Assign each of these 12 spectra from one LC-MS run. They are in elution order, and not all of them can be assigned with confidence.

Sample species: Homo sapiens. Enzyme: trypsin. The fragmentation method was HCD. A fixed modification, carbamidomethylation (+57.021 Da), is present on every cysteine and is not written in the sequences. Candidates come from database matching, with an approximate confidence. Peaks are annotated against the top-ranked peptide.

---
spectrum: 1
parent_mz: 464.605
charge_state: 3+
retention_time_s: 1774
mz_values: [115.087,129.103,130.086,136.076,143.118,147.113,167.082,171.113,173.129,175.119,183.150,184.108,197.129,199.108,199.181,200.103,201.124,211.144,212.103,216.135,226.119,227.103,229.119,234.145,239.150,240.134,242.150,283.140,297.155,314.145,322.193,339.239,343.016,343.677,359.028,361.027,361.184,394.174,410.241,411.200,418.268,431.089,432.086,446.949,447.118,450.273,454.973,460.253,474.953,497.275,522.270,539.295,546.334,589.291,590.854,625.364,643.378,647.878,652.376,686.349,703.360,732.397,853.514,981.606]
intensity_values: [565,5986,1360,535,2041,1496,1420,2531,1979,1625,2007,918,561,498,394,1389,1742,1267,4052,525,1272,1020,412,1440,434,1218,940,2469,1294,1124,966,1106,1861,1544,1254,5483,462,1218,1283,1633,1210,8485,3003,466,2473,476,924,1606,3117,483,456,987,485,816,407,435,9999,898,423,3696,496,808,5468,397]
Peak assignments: 147.113 -> y1+ +K; 234.145 -> y2+ +S; 418.268 -> y4+ +AL; 643.378 -> y6+ +PQ; 322.193 -> y6++; 853.514 -> y8+ +PL; 981.606 -> y9+ +K; 590.854 -> y11++ +AQ; 647.878 -> y12++ +N; 212.103 -> b2+ +PN; 283.140 -> b3+ +A; 411.200 -> b4+ +Q; 539.295 -> b5+ +K; 129.103 -> y1-H2O+; 130.086 -> y1-NH3+; 216.135 -> y2-H2O+; 201.124 -> y4-NH3++; 625.364 -> y6-H2O+; 394.174 -> b4-NH3+; 522.270 -> b5-NH3+; 732.397 -> b7-NH3+; 184.108 -> a2+; 297.155 -> int(PQA); 314.145 -> int(NAQ); 339.239 -> int(KPL); 410.241 -> int(LPQA); 497.275 -> int(PQALS)
Top candidate: PNAQKPLPQALSK (firm)
Share of listed intensity explained: 46%
Bonds covered: 9 of 12

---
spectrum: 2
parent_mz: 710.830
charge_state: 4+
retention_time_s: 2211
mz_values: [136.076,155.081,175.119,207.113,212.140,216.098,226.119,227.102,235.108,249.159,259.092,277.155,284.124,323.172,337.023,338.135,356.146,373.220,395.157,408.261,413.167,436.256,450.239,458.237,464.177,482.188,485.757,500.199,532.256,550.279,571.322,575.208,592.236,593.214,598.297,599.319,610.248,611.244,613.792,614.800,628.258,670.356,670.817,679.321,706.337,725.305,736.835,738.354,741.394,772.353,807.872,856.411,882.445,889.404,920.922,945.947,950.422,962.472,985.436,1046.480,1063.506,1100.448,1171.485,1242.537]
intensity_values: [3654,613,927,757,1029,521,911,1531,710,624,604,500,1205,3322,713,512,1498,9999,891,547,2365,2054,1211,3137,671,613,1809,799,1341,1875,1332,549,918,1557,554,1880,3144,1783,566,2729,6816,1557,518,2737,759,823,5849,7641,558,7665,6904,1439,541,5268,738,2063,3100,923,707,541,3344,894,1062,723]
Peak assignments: 175.119 -> y1+ +R; 373.220 -> y3+ +PT; 450.239 -> y8++; 485.757 -> y9++ +A; 550.279 -> y10++ +E; 614.800 -> y11++ +E; 679.321 -> y12++ +E; 736.835 -> y13++ +D; 772.353 -> y14++ +A; 807.872 -> y15++ +A; 889.404 -> y16++ +Y; 945.947 -> y17++ +L; 738.354 -> y20+++ +PPQ; 155.081 -> b2+ +GP; 284.124 -> b3+ +E; 413.167 -> b4+ +E; 500.199 -> b5+ +S; 628.258 -> b6+ +Q; 725.305 -> b7+ +P; 950.422 -> b9+ +PQ; 1063.506 -> b10+ +L; 882.445 -> y8-NH3+; 395.157 -> b4-H2O+; 482.188 -> b5-H2O+; 610.248 -> b6-H2O+; 1046.480 -> b10-NH3+; 207.113 -> int(YA-CO); 216.098 -> int(SQ); 226.119 -> int(QP); 227.102 -> int(PE); 235.108 -> int(YA); 249.159 -> int(LY-CO); 259.092 -> int(EE); 277.155 -> int(LY); 323.172 -> int(QPP); 338.135 -> int(PEE-H2O); 356.146 -> int(PEE); 436.256 -> int(PPQL); 599.319 -> int(PPQLY); 670.356 -> int(PPQLYA); 136.076 -> immonium Y
Top candidate: GPEESQPPQLYAADEEEAPGTRDPTR (firm)
Share of listed intensity explained: 82%
Bonds covered: 18 of 25

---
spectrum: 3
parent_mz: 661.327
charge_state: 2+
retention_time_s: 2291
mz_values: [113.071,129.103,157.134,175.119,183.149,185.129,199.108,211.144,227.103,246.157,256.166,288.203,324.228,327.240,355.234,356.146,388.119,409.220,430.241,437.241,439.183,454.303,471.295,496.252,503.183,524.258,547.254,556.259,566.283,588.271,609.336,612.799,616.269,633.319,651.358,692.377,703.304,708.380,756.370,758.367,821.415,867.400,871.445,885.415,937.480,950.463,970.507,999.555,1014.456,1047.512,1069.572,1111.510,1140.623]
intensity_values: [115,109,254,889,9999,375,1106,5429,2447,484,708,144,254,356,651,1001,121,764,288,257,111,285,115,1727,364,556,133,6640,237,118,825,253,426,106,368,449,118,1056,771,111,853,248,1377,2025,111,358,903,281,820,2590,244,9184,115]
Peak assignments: 175.119 -> y1+ +R; 246.157 -> y2+ +A; 409.220 -> y3+ +Y; 496.252 -> y4+ +S; 609.336 -> y5+ +L; 756.370 -> y6+ +M[Oxidation]; 885.415 -> y7+ +E; 1014.456 -> y8+ +E; 1111.510 -> y9+ +P; 556.259 -> y9++; 612.799 -> y10++ +L; 211.144 -> b2+ +PL; 437.241 -> b4+ +PE; 566.283 -> b5+ +E; 692.377 -> y6-CH4SO+; 821.415 -> y7-CH4SO+; 867.400 -> y7-H2O+; 950.463 -> y8-CH4SO+; 1047.512 -> y9-CH4SO+; 524.258 -> y9-CH4SO++; 547.254 -> y9-H2O++; 183.149 -> a2+; 199.108 -> int(PE-CO); 227.103 -> int(PE); 356.146 -> int(PEE); 503.183 -> int(PEEM[Oxidation]); 616.269 -> int(PEEM[Oxidation]L)
Top candidate: PLPEEM[Oxidation]LSYAR (firm)
Share of listed intensity explained: 85%
Bonds covered: 10 of 10

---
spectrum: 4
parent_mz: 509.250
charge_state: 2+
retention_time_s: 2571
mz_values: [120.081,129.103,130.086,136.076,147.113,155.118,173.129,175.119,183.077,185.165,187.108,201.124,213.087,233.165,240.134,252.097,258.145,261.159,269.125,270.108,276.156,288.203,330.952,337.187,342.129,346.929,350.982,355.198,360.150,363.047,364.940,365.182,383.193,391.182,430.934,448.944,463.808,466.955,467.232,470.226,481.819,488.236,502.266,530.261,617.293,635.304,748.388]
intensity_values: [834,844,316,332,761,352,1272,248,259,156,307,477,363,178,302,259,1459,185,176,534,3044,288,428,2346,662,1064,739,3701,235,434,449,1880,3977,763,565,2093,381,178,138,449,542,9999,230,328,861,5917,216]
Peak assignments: 147.113 -> y1+ +K; 276.156 -> y2+ +E; 391.182 -> y3+ +D; 488.236 -> y4+ +P; 635.304 -> y5+ +F; 748.388 -> y6+ +L; 183.077 -> b2+ +[Gln->pyro-Glu]-QA; 270.108 -> b3+ +S; 383.193 -> b4+ +L; 530.261 -> b5+ +F; 129.103 -> y1-H2O+; 130.086 -> y1-NH3+; 258.145 -> y2-H2O+; 470.226 -> y4-H2O+; 617.293 -> y5-H2O+; 252.097 -> b3-H2O+; 365.182 -> b4-H2O+; 355.198 -> a4+; 502.266 -> a5+; 173.129 -> int(SL-CO); 201.124 -> int(SL); 213.087 -> int(PD); 233.165 -> int(LF-CO); 261.159 -> int(LF); 342.129 -> int(PDE); 120.081 -> immonium F
Top candidate: [Gln->pyro-Glu]-QASLFPDEK (firm)
Share of listed intensity explained: 77%
Bonds covered: 7 of 8

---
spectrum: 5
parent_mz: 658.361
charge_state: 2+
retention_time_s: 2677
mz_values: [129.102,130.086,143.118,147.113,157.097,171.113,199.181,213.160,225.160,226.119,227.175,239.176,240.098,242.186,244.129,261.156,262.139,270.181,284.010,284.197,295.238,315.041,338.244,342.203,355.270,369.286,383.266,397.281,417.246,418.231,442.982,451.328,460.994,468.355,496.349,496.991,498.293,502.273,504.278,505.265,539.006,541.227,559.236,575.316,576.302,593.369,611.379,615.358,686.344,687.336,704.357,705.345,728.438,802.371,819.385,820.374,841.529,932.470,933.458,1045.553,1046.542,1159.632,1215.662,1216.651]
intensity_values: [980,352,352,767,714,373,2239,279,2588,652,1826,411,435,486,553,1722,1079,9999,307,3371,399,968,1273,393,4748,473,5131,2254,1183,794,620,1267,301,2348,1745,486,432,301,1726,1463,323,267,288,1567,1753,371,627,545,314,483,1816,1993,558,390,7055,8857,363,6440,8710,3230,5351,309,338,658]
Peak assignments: 147.113 -> y1+ +K; 262.139 -> y2+ +N[Deamidated]; 418.231 -> y4+ +GV; 505.265 -> y5+ +S; 576.302 -> y6+ +A; 705.345 -> y7+ +E; 820.374 -> y8+ +D; 933.458 -> y9+ +L; 1046.542 -> y10+ +L; 1159.632 -> y11+ +I; 1216.651 -> y12+ +G; 157.097 -> b2+ +VG; 270.181 -> b3+ +I; 383.266 -> b4+ +L; 496.349 -> b5+ +L; 611.379 -> b6+ +D; 130.086 -> y1-NH3+; 244.129 -> y2-H2O+; 687.336 -> y7-H2O+; 802.371 -> y8-H2O+; 593.369 -> b6-H2O+; 129.102 -> a2+; 242.186 -> a3+; 355.270 -> a4+; 468.355 -> a5+; 143.118 -> int(GI-CO); 171.113 -> int(GI); 199.181 -> int(IL-CO); 227.175 -> int(IL); 284.197 -> int(GIL); 342.203 -> int(LLD); 397.281 -> int(GILL)
Top candidate: VGILLDEASGVN[Deamidated]K (firm)
Share of listed intensity explained: 65%
Bonds covered: 11 of 12

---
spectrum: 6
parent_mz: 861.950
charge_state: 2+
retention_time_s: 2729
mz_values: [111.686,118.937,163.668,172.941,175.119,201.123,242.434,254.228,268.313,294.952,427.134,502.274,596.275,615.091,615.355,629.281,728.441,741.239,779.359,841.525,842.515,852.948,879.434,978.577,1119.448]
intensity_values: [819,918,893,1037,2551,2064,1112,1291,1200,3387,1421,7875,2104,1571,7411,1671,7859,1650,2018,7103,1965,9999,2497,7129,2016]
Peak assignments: 175.119 -> y1+ +R; 502.274 -> y4+ +QQA; 615.355 -> y5+ +I; 728.441 -> y6+ +L; 841.525 -> y7+ +L; 978.577 -> y8+ +H; 852.948 -> precursor-H2O++
Top candidate: QQ[Deamidated]INEMHLLIQQAR (tentative); alternatively QQIN[Deamidated]EMHLLIQQAR (speculative); alternatively Q[Deamidated]QINEMHLLIQQAR (speculative)
The fragments leave the site open.

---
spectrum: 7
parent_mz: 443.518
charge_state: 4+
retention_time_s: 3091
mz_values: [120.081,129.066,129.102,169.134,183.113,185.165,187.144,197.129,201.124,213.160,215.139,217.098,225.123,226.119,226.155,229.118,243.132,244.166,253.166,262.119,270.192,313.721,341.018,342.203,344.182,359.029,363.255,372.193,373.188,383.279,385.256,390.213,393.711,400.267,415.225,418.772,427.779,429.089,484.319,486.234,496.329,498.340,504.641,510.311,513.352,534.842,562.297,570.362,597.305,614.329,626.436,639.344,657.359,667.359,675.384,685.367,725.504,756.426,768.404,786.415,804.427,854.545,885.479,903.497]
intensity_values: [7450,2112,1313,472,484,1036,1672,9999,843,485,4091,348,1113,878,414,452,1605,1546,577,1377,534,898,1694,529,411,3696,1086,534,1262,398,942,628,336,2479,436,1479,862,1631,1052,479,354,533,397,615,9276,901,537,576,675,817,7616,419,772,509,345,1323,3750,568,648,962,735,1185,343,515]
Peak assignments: 244.166 -> y2+ +PK; 400.267 -> y3+ +R; 513.352 -> y4+ +L; 626.436 -> y5+ +I; 313.721 -> y5++; 725.504 -> y6+ +V; 363.255 -> y6++; 854.545 -> y7+ +E; 427.779 -> y7++; 484.319 -> y8++ +L; 534.842 -> y9++ +T; 570.362 -> y10++ +A; 510.311 -> y13+++ +FNK; 243.132 -> b2+ +EI; 804.427 -> b7+; 129.102 -> y1-H2O+; 226.155 -> y2-H2O+; 496.329 -> y4-NH3+; 418.772 -> y7-H2O++; 225.123 -> b2-H2O+; 372.193 -> b3-H2O+; 486.234 -> b4-H2O+; 614.329 -> b5-H2O+; 685.367 -> b6-H2O+; 786.415 -> b7-H2O+; 393.711 -> b7-H2O++; 215.139 -> a2+; 185.165 -> int(VI-CO); 201.124 -> int(EV-CO); 213.160 -> int(VI); 229.118 -> int(EV); 262.119 -> int(FN); 270.192 -> int(LR); 342.203 -> int(LEV); 344.182 -> int(TLE); 383.279 -> int(ILR); 390.213 -> int(FNK); 120.081 -> immonium F
Top candidate: EIFNKATLEVILRPK (firm)
Share of listed intensity explained: 65%
Bonds covered: 10 of 14

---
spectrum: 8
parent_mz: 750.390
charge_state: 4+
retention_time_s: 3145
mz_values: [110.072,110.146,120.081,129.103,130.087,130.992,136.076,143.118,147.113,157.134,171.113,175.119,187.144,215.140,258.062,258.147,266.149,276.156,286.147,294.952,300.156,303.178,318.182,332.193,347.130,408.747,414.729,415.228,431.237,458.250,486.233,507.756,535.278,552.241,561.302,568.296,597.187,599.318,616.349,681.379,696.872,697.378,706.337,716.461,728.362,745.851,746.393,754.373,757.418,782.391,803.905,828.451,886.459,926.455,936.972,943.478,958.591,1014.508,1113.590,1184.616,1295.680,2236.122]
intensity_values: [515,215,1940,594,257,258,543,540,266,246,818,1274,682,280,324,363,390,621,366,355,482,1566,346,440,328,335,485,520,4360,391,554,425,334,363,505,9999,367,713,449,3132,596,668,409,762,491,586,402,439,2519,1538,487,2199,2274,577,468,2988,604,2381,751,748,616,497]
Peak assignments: 175.119 -> y1+ +R; 303.178 -> y2+ +Q; 431.237 -> y3+ +Q; 568.296 -> y4+ +H; 681.379 -> y5+ +I; 828.451 -> y6+ +F; 414.729 -> y6++; 943.478 -> y7+ +D; 1014.508 -> y8+ +A; 507.756 -> y8++; 1295.680 -> y11+ +PAL; 696.872 -> y12++ +P; 746.393 -> y13++ +V; 286.147 -> b2+ +RE; 782.391 -> b6+; 754.373 -> b12++; 803.905 -> b13++ +V; 926.455 -> y7-NH3+; 745.851 -> b12-NH3++; 266.149 -> int(PPA); 300.156 -> int(LAD); 110.072 -> immonium H; 120.081 -> immonium F; 415.228 -> y6++ iso1; 697.378 -> y12++ iso1
Top candidate: RERPQDRPEDLDVPPALADFIHQQR (firm)
Share of listed intensity explained: 65%
Bonds covered: 13 of 24

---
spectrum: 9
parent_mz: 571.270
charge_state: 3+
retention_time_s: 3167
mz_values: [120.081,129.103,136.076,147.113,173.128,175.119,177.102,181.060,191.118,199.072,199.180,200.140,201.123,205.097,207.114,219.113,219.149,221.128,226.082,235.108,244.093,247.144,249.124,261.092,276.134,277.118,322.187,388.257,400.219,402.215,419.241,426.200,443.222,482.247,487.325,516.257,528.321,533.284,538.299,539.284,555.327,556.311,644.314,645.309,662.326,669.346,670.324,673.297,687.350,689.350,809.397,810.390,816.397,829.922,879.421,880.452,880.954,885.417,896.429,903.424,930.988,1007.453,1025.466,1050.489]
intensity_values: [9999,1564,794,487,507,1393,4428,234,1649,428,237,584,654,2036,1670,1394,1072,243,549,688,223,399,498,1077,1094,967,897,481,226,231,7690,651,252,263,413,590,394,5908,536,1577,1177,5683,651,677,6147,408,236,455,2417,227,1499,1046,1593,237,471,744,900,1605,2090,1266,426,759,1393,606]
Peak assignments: 175.119 -> y1+ +R; 322.187 -> y2+ +F; 419.241 -> y3+ +P; 533.284 -> y4+ +N; 662.326 -> y5+ +E; 809.397 -> y6+ +F; 896.429 -> y7+ +S; 1025.466 -> y8+ +E; 200.140 -> b2+ +KA; 443.222 -> b4+ +Q[Deamidated]N; 556.311 -> b5+ +I; 687.350 -> b6+ +M; 816.397 -> b7+ +E; 903.424 -> b8+ +S; 1050.489 -> b9+ +F; 402.215 -> y3-NH3+; 516.257 -> y4-NH3+; 644.314 -> y5-H2O+; 1007.453 -> y8-H2O+; 426.200 -> b4-NH3+; 538.299 -> b5-H2O+; 539.284 -> b5-NH3+; 669.346 -> b6-H2O+; 670.324 -> b6-NH3+; 885.417 -> b8-H2O+; 207.114 -> int(SF-CO); 235.108 -> int(SF); 244.093 -> int(Q[Deamidated]N); 249.124 -> int(FE-CO); 261.092 -> int(ME); 277.118 -> int(FE); 120.081 -> immonium F
Top candidate: KAQ[Deamidated]NIMESFENPFR (tentative); alternatively KAQN[Deamidated]IMESFENPFR (speculative)
The fragments leave the site open.

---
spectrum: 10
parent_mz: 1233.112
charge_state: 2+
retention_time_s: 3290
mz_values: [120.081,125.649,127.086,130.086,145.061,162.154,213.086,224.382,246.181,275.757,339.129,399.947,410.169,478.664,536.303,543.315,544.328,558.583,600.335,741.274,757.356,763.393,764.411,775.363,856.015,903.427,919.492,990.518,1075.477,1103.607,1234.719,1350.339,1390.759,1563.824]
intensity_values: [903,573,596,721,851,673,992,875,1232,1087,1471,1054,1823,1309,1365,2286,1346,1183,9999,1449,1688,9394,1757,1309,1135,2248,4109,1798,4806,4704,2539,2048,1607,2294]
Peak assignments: 246.181 -> y2+ +VK; 543.315 -> y5+ +PAE; 600.335 -> y6+ +G; 763.393 -> y7+ +Y; 919.492 -> y9+ +GV; 990.518 -> y10+ +A; 1103.607 -> y11+ +L; 1390.759 -> y14+ +TSV; 213.086 -> b2+ +PD; 775.363 -> b8+; 903.427 -> b9+ +Q; 1075.477 -> b11+ +GD; 130.086 -> y1-NH3+; 339.129 -> b4-H2O+; 410.169 -> b5-H2O+; 757.356 -> b8-H2O+; 145.061 -> int(GS); 120.081 -> immonium F
Top candidate: PDGSASFLQGDTSVLAGVYGPAEVK (good)
Share of listed intensity explained: 71%
Bonds covered: 11 of 24

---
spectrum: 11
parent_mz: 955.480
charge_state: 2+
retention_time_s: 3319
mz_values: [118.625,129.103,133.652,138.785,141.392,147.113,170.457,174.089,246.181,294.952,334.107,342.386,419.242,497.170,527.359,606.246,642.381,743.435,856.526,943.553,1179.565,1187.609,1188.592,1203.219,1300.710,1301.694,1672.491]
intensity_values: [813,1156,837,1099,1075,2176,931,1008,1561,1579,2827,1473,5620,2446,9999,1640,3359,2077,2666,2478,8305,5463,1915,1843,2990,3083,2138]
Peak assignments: 147.113 -> y1+ +K; 246.181 -> y2+ +V; 527.359 -> y5+ +PAI; 642.381 -> y6+ +D; 743.435 -> y7+ +T; 856.526 -> y8+ +L; 943.553 -> y9+ +S; 1187.609 -> y11+ +N[Deamidated]E; 1300.710 -> y12+ +L; 334.107 -> b3+ +SDM; 497.170 -> b4+ +Y; 129.103 -> y1-H2O+
Top candidate: SDMYILN[Deamidated]ESLTDPAIVK (firm)
Share of listed intensity explained: 54%
Bonds covered: 11 of 16

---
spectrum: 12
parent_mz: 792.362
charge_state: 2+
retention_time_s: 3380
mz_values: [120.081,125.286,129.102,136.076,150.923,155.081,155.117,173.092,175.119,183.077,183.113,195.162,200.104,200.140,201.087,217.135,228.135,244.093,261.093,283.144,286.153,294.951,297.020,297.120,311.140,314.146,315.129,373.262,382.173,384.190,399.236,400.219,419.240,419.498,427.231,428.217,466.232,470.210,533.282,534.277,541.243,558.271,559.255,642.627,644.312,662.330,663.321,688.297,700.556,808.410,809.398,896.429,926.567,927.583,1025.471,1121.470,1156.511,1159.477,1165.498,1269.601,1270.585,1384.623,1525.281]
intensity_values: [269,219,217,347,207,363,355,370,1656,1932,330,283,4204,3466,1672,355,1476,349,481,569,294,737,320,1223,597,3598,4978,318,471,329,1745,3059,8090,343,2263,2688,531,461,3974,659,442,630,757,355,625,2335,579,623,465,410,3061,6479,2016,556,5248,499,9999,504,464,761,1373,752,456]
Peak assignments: 175.119 -> y1+ +R; 419.240 -> y3+ +PF; 533.282 -> y4+ +N; 662.330 -> y5+ +E; 809.398 -> y6+ +F; 896.429 -> y7+ +S; 1025.471 -> y8+ +E; 1156.511 -> y9+ +M; 1269.601 -> y10+ +I; 1384.623 -> y11+ +N[Deamidated]; 200.104 -> b2+ +AQ; 315.129 -> b3+ +N[Deamidated]; 428.217 -> b4+ +I; 559.255 -> b5+ +M; 688.297 -> b6+ +E; 1165.498 -> b10+; 644.312 -> y5-H2O+; 183.077 -> b2-NH3+; 297.120 -> b3-H2O+; 541.243 -> b5-H2O+; 400.219 -> a4+; 244.093 -> int(QN[Deamidated]); 261.093 -> int(ME); 120.081 -> immonium F
Top candidate: AQN[Deamidated]IMESFENPFR (firm)
Share of listed intensity explained: 68%
Bonds covered: 10 of 12